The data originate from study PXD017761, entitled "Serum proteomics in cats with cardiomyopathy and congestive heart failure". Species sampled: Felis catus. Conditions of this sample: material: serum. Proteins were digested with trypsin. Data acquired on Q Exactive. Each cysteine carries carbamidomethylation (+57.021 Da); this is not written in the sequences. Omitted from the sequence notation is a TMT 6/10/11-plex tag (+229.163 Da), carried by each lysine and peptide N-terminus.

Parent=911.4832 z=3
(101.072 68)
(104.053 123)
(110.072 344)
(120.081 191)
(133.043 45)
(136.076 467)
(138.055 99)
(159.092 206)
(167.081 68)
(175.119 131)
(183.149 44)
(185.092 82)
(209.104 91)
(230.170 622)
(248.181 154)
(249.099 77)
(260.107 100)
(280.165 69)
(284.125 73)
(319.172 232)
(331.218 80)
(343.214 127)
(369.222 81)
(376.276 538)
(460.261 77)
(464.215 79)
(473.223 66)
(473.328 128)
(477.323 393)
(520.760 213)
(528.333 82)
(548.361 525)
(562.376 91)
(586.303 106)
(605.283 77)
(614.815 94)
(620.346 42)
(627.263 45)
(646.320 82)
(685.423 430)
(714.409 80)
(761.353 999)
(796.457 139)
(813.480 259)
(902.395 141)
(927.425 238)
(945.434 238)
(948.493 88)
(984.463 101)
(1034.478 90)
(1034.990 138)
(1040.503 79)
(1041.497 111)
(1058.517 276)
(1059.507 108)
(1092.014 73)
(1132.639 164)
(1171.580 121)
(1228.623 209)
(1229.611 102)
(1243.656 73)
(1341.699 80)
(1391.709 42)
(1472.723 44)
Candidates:
1. TEGEDPSLLGLMQGYVQHATK - very strong, 99%
Modifications: only the fixed ones | Molecular formula: C114[13C]8H196N28[15N]2O38S | Monoisotopic mass: 2731.4257 Da | Precursor error: +0.8 ppm | Intensity explained: 66% | Bond coverage: 14 of 20 | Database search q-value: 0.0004 | Species: Felis catus | Observed mass: 2731.428 Da | Termini: one end was not made by the enzyme
Peaks accounted for:
* 376.276 = y1
* 477.323 = y2
* 548.361 = y3
* 685.423 = y4
* 343.214 = y4 2+
* 813.480 = y5
* 1132.639 = y8
* 1391.709 = y10
* 331.218 = b1
* 460.261 = b2
* 646.320 = b4
* 761.353 = b5
* 945.434 = b7
* 1058.517 = b8
* 1228.623 = b10
* 1341.699 = b11
* 796.457 = y5-NH3
* 1243.656 = y9-NH3
* 927.425 = b7-H2O
* 1040.503 = b8-H2O
* 167.081 = int PS-H2O
* 185.092 = int PS
* 209.104 = int HA
* 260.107 = int MQ
* 101.072 = Q immonium
* 104.053 = M immonium
* 110.072 = H immonium
* 136.076 = Y immonium
* 230.170 = tag ion